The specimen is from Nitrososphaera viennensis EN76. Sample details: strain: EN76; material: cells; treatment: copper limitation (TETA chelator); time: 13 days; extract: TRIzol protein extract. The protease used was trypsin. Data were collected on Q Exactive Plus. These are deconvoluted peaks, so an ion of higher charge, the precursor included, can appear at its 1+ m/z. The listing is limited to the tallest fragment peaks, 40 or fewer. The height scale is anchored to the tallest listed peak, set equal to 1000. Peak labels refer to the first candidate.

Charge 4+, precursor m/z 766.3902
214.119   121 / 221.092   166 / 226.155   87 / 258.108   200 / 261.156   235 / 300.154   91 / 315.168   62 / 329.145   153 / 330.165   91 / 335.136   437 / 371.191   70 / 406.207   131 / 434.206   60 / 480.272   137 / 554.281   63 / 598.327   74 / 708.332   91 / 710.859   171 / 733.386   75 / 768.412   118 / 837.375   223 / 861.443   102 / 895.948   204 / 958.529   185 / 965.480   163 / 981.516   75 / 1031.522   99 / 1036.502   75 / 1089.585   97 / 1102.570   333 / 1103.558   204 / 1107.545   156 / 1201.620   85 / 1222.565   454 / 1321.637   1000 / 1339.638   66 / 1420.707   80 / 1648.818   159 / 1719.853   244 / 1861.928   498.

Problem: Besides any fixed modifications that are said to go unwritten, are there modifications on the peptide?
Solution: No, nothing to report.

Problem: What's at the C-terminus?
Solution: Residue: lysine (K).

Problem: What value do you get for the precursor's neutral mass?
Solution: Multiplying (m/z − 1.00728) by 4 gives a neutral mass of 3061.532 Da.

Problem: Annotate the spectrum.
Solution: y2 261.156; y7 708.332; y8 837.375; y9 965.480; y10 1036.502; y11 1107.545; y11^2 554.281; y12 1222.565; y13 1321.637; y14 1420.707; y14^2 710.859; y16 1648.818; y17 1719.853; y18^2 895.948; y19 1861.928; b2 221.092; b3 335.136; b4 434.206; b10 1031.522; b12 1201.620; a4 406.207; int NV 214.119; int AAD 258.108; int ADL 300.154; int NVT 315.168; int AAAD 329.145; int AADL 371.191

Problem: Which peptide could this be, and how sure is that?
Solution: GYNVTGPVKDAVAAADLVVDAAKEGGGFENK
Confidence: secure, 99%

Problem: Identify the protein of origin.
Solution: Putative glyceraldehyde-3-phosphate dehydrogenase, phosphorylating (gap, A0A060HNE8), residues 96 to 126.